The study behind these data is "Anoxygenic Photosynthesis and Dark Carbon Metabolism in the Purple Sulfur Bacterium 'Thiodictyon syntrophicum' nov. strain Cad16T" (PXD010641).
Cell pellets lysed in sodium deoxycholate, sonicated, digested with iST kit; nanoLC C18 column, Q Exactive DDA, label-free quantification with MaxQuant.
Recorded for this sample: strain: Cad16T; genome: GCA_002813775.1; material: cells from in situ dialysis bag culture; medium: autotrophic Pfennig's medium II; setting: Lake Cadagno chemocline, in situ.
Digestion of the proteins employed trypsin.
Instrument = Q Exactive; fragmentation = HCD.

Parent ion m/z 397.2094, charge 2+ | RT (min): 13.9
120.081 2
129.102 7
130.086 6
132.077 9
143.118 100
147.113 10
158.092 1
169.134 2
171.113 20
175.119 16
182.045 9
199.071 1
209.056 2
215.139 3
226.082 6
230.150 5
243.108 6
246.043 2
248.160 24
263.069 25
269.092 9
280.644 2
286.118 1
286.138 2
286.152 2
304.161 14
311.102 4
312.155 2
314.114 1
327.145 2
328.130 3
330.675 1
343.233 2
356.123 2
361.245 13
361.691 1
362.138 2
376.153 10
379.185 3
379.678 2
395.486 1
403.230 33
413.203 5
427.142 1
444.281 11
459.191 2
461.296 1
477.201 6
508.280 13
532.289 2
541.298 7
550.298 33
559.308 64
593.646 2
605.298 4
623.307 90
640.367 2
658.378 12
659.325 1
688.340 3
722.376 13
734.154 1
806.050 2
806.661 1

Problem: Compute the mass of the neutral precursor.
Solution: Multiplying (m/z − 1.00728) by 2 gives a neutral mass of 792.404 Da.

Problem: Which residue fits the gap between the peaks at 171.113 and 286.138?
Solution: Delta = 115.025; match: aspartate (D) (residue mass 115.027).

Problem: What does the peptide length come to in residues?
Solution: The peptide is 7 residues long.

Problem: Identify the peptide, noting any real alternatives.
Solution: AVDM[Oxidation]LTK (prob. 99%)

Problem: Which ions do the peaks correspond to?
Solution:
ion	m/z
y1-H2O	129.102
y1-NH3	130.086
a2	143.118
y1	147.113
b2	171.113
int(LT)	215.139
y2-H2O	230.150
y2	248.160
int(DM[Oxidation])	263.069
b3	286.138
y5 2+	312.155
y3-H2O	343.233
y3	361.245
y6 2+	361.691
int(VDM[Oxidation])	362.138
int(DM[Oxidation]L)	376.153
y4-CH4SO	444.281
int(DM[Oxidation]LT)	477.201
y4	508.280
y5-CH4SO	559.308
y5-H2O	605.298
y5	623.307
y6-CH4SO	658.378
y6	722.376

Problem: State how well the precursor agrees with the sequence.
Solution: theoretical_mz=397.2098; error=-1.1 ppm.

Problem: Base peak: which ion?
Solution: m/z 143.118 is a2: the first 2 residues (AV), charge 1+, minus CO.

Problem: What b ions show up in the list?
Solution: b2 and b3.